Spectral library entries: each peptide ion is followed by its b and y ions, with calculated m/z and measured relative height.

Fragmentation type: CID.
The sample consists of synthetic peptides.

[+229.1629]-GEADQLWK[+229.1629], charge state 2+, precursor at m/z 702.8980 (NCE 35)
287.19 : 3 b1
376.28 : 24 y1
416.23 : 15 b2
459.77 : 2 y5 2+
487.27 : 7 b3
562.36 : 34 y2
602.30 : 100 b4
675.44 : 13 y3
730.36 : 21 b5
803.50 : 62 y4
843.44 : 26 b6
918.52 : 9 y5
989.56 : 13 y6
1029.52 : 16 b7
1118.60 : 3 y7

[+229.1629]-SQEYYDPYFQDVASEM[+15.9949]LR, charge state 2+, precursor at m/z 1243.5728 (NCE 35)
445.26 : 1 b2
574.30 : 5 b3
737.37 : 5 b4
821.42 : 4 y7
900.43 : 5 b5
1015.46 : 73 b6
1211.57 : 100 y10
1275.57 : 2 b8
1422.64 : 1 b9
1471.69 : 31 y12
1550.70 : 1 b10
1586.72 : 2 y13
1665.73 : 6 b11
1764.80 : 1 b12

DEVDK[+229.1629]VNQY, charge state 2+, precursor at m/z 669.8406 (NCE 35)
245.08 : 4 b2
310.14 : 6 y2
344.15 : 6 b3
408.72 : 2 b5 2+
424.18 : 16 y3
440.76 : 1 y5 2+
458.25 : 6 b6 2+
459.17 : 3 b4
498.27 : 3 y6 2+
515.27 : 7 b7 2+
523.25 : 9 y4
547.81 : 13 y7 2+
579.30 : 100 b8 2+
612.33 : 4 y8 2+
816.43 : 15 b5
880.51 : 4 y5
915.50 : 46 b6
995.54 : 11 y6
1029.54 : 19 b7
1157.60 : 1 b8

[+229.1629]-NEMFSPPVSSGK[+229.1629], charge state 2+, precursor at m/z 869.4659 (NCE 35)
344.21 : 8 b1
376.28 : 3 y1
433.30 : 6 y2
450.77 : 2 y7 2+
473.26 : 24 b2
520.33 : 8 y3
604.30 : 27 b3
607.36 : 21 y4
706.43 : 3 y5
751.36 : 37 b4
803.48 : 17 y6
838.40 : 74 b5
900.54 : 100 y7
935.45 : 2 b6
987.57 : 38 y8
1131.57 : 9 b8
1134.64 : 22 y9
1218.60 : 4 b9
1265.68 : 15 y10
1305.63 : 2 b10
1362.66 : 2 b11
1394.72 : 4 y11

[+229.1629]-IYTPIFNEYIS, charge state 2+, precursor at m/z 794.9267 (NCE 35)
506.32 : 20 b2
607.37 : 80 b3
625.28 : 20 y5
772.35 : 60 y6
817.50 : 100 b5
964.57 : 100 b6
982.49 : 60 y8
1078.61 : 20 b7
1207.66 : 100 b8
1370.72 : 80 b9

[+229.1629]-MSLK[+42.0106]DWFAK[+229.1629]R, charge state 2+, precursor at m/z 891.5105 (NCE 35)
361.21 : 6 b1
448.24 : 8 b2
468.78 : 7 y5 2+
532.38 : 3 y2
561.33 : 5 b3
590.31 : 2 b7 2+
603.41 : 4 y3
667.89 : 2 y8 2+
711.41 : 5 y9 2+
731.43 : 11 b4
750.48 : 8 y4
804.45 : 12 b9 2+
846.46 : 100 b5
936.56 : 96 y5
1032.54 : 5 b6
1051.59 : 9 y6
1179.61 : 5 b7
1221.69 : 7 y7
1250.64 : 5 b8
1334.78 : 4 y8
1421.81 : 10 y9
1607.90 : 10 b9

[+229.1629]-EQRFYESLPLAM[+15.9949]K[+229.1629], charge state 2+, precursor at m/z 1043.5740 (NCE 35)
376.28 : 50 y1
643.37 : 50 b3
804.49 : 50 y5
855.94 : 100 b12 2+
864.47 : 75 y12 2+
1004.60 : 50 y7
1082.55 : 50 b6
1282.66 : 75 b8
1492.80 : 25 b10
1563.84 : 25 b11

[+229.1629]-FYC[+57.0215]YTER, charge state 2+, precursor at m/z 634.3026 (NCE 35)
304.16 : 11 y2
364.66 : 3 y5 2+
377.24 : 47 b1
405.21 : 7 y3
446.19 : 3 y6 2+
540.30 : 38 b2
568.27 : 19 y4
700.33 : 70 b3
728.30 : 32 y5
863.40 : 65 b4
891.37 : 80 y6
964.44 : 51 b5
1093.49 : 100 b6

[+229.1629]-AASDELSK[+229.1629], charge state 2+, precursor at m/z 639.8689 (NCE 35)
301.21 : 20 b1
353.22 : 2 y4 2+
372.24 : 20 b2
376.28 : 48 y1
459.28 : 11 b3
463.31 : 30 y2
489.77 : 4 y7 2+
574.30 : 100 b4
576.39 : 37 y3
703.35 : 30 b5
705.43 : 82 y4
816.43 : 23 b6
820.46 : 15 y5
903.46 : 20 b7
907.49 : 25 y6
978.53 : 33 y7

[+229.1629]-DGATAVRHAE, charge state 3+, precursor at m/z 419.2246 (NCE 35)
148.06 : 7 y1
219.10 : 11 y2
306.17 : 6 y5 2+
341.69 : 17 y6 2+
345.20 : 5 b1
356.16 : 6 y3
392.21 : 11 y7 2+
402.22 : 30 b2
450.76 : 17 b7 2+
456.24 : 5 y9 2+
473.26 : 11 b3
512.26 : 14 y4
519.29 : 100 b8 2+
554.81 : 41 b9 2+
574.30 : 6 b4
611.33 : 14 y5
645.34 : 10 b5
682.36 : 6 y6